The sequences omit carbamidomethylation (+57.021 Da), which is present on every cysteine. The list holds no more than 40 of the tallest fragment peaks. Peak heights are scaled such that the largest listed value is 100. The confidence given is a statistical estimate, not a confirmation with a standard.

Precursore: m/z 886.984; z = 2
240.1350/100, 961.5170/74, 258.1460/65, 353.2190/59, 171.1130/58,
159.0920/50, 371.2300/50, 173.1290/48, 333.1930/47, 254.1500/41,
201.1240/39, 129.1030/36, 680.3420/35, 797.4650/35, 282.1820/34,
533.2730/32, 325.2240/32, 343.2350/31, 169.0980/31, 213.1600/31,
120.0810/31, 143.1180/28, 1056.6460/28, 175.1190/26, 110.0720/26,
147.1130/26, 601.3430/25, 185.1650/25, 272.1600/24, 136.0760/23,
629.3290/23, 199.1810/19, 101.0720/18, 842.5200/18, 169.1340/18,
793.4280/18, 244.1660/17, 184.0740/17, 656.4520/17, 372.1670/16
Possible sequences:
* VASIVLNDPALFAEWK (99%)
PTMs: none
Formula: C84H129N19O23
Share of listed intensity explained: 75%
Bonds covered: 9 of 15
Residues the ladder does not order: V1-A2, V5-D8, P9-A10, A13-E14
Ions assigned:
- b3-H2O, 240.14
- y8, 961.52
- b3, 258.15
- b4-H2O, 353.22
- b2, 171.11
- W immonium, 159.09
- b4, 371.23
- int. SI-CO, 173.13
- y2, 333.19
- int. ASI-H2O, 254.15
- int. SI, 201.12
- y1-H2O, 129.10
- y5, 680.34
- int. PAL, 282.18
- y4, 533.27
- a4, 343.24
- int. PA, 169.10
- int. IV, 213.16
- F immonium, 120.08
- a2, 143.12
- y1, 147.11
- int. IV-CO, 185.17
- int. ASI, 272.16
- int. PALFAE, 629.33
- y6, 793.43

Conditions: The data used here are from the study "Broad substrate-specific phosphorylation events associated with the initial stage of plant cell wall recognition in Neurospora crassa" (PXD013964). Sample from Neurospora crassa. Sample conditions: strain: FGSC 2489; genotype: wild type; medium: Vogel's salts, pre-grown on 2% sucrose; treatment: cellobiose; dose: 0.5%; time: 2 minute. Protease: trypsin. Instrument = Q Exactive.